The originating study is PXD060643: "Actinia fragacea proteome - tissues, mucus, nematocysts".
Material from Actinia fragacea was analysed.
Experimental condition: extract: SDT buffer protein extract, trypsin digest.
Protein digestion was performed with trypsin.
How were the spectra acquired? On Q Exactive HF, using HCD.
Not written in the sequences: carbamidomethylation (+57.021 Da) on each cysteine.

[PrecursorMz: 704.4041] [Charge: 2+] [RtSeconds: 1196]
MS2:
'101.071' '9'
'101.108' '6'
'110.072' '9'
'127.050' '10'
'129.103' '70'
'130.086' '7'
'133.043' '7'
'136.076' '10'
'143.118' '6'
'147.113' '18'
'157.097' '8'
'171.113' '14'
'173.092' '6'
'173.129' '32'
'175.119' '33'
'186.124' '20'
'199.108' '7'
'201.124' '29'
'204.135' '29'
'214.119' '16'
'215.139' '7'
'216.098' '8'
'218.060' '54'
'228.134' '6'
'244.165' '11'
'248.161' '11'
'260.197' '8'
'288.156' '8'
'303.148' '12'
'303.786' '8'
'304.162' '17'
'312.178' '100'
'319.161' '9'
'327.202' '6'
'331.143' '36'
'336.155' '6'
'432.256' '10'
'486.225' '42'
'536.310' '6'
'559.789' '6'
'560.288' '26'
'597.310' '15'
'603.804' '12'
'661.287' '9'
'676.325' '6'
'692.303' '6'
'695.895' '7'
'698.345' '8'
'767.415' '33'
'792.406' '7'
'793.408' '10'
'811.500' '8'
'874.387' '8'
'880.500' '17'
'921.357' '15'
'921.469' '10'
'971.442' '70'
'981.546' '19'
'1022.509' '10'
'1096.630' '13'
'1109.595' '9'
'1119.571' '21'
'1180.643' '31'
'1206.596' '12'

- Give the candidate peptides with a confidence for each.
  KVAQTIGIAVDHR, probability 90%

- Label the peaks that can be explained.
    175.119 y1+
  312.178 y2+
  597.310 y5+
  767.415 y7+
  880.500 y8+
  981.546 y9+
  1109.595 y10+
  1180.643 y11+
  811.500 b8+
  1096.630 b11+
  101.108 a1+
  695.895 parent-NH3++
  101.071 imm. Q
  110.072 imm. H